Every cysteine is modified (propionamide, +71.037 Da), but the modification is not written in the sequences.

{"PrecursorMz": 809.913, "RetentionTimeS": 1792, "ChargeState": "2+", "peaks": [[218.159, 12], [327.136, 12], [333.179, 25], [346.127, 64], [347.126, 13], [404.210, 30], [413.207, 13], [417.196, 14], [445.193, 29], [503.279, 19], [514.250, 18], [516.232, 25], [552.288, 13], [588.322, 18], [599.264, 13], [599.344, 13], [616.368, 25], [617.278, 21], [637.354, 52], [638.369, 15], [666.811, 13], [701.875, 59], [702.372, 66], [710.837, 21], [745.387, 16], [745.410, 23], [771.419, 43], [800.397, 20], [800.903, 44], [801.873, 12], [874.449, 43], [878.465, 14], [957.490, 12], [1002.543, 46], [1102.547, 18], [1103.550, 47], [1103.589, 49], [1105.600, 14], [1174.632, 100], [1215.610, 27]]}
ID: SEEVATKEELVADAK [high, 99%]
PTMs: none; Chemical formula: C68H115N17O28; Explained intensity: 71%; Protein match: Neurofilament medium polypeptide (NEFM, P07197); Organism: Homo sapiens; Order not fixed by the main ion series: S1-E2, D13-K15
Peak assignments:
333.179  y3
404.210  y4
503.279  y5
616.368  y6
745.410  y7
874.449  y8
1002.543  y9
1103.589  y10
1174.632  y11
637.354  y12++
701.875  y13++
346.127  b3
445.193  b4
516.232  b5
617.278  b6
745.387  b7
1215.610  b11
599.344  y6-NH3
599.264  b6-H2O
417.196  a4
800.903  parent-H2O++
702.372  y13++ M+1

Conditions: Sample source (organism): Homo sapiens. Experimental condition: material: cerebral cortex; clinical group: Alzheimer disease; extract: sarkosyl-insoluble fraction. The proteins were cleaved with trypsin. The instrument in this experiment was timsTOF Pro.